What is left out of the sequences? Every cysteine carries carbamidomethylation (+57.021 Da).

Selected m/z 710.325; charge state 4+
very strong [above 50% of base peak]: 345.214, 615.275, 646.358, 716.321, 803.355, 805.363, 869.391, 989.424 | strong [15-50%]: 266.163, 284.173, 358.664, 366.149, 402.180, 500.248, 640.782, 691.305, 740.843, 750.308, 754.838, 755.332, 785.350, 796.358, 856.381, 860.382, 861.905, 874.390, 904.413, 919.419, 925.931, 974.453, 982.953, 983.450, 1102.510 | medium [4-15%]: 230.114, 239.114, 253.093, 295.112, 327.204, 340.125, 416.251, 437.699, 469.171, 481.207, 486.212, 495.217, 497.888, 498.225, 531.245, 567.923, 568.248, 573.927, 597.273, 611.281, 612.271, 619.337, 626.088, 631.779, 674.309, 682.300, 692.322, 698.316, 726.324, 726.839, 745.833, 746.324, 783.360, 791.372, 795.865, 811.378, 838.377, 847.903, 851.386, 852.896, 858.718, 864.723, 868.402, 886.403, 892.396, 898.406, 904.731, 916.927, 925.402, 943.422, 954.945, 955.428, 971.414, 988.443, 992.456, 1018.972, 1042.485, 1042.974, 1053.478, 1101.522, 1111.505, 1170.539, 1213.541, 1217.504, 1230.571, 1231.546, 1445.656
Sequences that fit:
* GATGTETHTSQVSHDVELNASTDSEHK (confidence 99%)
Elemental formula: C114H180N36O49
Monoisotopic mass: 2837.2700 Da
Matched intensity: 52%
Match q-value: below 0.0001
Source protein: Signal recognition particle receptor subunit beta (FUG_LOCUS323919, A0A2H3FMB3)
Protein positions: 69-95
Taxon: Gibberella zeae
Measured neutral mass: 2837.271 Da
Annotated peaks: 230.114 b3 | 239.114 int. TH | 253.093 int. HD | 266.163 y2-H2O | 284.173 y2 | 340.125 int. SHD | 358.664 y6++ | 402.180 y7++ | 437.699 y8++ | 469.171 int. DSEH | 481.207 int. HDVE | 486.212 y9-NH3++ | 500.248 y4 | 615.275 y5 | 698.316 y6-H2O | 716.321 y6 | 746.324 b15-H2O++ | 755.332 b8 | 785.350 y7-H2O | 791.372 y14++ | 795.865 b16-H2O++ | 796.358 b16-NH3++ | 803.355 y7 | 838.377 b9-H2O | 851.386 y23+++ | 856.381 b9 | 860.382 b17-H2O++ | 869.391 b17++ | 874.390 y8 | 916.927 b18-H2O++ | 925.402 b10-H2O | 925.931 b18++ | 943.422 b10 | 971.414 y9-NH3 | 982.953 b19++ | 983.450 y18-NH3++ | 988.443 y9 | 1042.485 y19++ | 1101.522 y10 | 1102.510 y20-NH3++ | 1170.539 b12 | 1213.541 b24++ | 1230.571 y11

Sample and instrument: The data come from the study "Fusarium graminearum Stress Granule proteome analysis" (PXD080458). The sample analysed here came from Fusarium graminearum. Conditions of this sample: extract: stress granule-enriched fraction. Enzyme used for proteolysis: trypsin. Instrument | Q Exactive.